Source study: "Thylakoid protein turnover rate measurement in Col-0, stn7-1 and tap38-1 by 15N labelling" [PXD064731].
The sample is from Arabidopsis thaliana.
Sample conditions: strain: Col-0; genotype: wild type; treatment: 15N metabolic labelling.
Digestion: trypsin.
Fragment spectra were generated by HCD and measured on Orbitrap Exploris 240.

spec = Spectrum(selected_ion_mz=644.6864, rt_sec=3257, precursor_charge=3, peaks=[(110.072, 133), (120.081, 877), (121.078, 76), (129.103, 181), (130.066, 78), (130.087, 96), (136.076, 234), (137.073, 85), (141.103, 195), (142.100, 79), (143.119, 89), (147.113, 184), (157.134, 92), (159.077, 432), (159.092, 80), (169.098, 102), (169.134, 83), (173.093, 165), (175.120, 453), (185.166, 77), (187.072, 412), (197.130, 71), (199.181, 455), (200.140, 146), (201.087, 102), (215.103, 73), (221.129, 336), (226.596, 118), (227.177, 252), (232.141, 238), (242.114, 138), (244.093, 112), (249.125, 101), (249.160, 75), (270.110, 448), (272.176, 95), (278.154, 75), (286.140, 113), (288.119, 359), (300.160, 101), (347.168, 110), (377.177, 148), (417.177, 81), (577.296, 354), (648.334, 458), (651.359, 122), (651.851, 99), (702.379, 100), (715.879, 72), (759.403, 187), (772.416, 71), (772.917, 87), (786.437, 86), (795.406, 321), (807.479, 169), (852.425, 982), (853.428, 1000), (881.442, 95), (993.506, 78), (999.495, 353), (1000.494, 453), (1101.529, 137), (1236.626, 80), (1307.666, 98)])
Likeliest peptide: LLVDAIADGGAEPAHLEIK (very likely, 90%)
PTMs: none; Theoretical neutral mass: 1931.0364 Da; Cleavages seen: 7 of 18; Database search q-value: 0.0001
Fragment ions: H immonium = 110.072, y1-H2O = 129.103, y1-NH3 = 130.087, y1 = 147.113, a2 = 199.181, b2 = 227.177, internal-ADG = 244.093, internal-VDA = 286.140, internal-DAI = 300.160, y14-NH3²⁺ = 702.379, b15²⁺ = 715.879, b16²⁺ = 772.416, b16²⁺ 13C = 772.917, y16-NH3²⁺ = 795.406, y7 = 807.479, y12 = 1236.626, y13 = 1307.666
Probable co-eluting peptide: DATFGFASLSDR (2+, m/z 643.81): y1 = 175.120, b2 = 187.072, b3 = 288.119, y3 = 377.177, y5 = 577.296, y6 = 648.334, y8 = 852.425, y9 = 999.495